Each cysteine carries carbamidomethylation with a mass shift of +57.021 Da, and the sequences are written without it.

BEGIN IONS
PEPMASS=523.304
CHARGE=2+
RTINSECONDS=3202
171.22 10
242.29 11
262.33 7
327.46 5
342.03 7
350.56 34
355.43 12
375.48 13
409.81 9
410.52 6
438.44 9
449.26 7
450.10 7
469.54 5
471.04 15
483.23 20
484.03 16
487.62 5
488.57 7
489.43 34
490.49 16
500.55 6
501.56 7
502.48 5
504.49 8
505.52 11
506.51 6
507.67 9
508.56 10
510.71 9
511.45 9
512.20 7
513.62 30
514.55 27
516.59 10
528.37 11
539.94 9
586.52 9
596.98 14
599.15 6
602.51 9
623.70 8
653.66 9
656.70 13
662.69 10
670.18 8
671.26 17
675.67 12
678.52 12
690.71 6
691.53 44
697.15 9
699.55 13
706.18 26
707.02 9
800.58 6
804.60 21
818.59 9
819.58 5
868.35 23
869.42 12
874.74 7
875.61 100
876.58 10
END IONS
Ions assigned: [(528.37, "y4"), (691.53, "y5 +Y"), (804.60, "y6 +L"), (875.61, "y7 +A"), (438.44, "y7²⁺"), (171.22, "b2 +AV"), (242.29, "b3 +A"), (355.43, "b4 +L"), (511.45, "y4-NH3"), (500.55, "b5-H2O"), (327.46, "a4"), (876.58, "y7 isotope")]
Best candidate: AVALYFIDK[Label:13C(6)] - confident, 98%
Mods: a heavy SILAC label on K9
Calculated mass: 1044.5951 Da
Share of listed intensity explained: 29%
Cleavages seen: 4 of 8
Observed mass: 1044.593 Da

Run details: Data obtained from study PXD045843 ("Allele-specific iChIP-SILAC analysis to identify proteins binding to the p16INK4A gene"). The biological material was derived from Homo sapiens. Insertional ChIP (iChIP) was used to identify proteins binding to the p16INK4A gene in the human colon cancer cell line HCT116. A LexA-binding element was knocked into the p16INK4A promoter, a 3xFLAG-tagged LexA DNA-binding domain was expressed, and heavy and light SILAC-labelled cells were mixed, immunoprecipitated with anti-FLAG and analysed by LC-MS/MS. Digestion was done with trypsin. These are CID spectra acquired on LTQ Orbitrap Velos. Fragment m/z values are accurate only to about 0.5.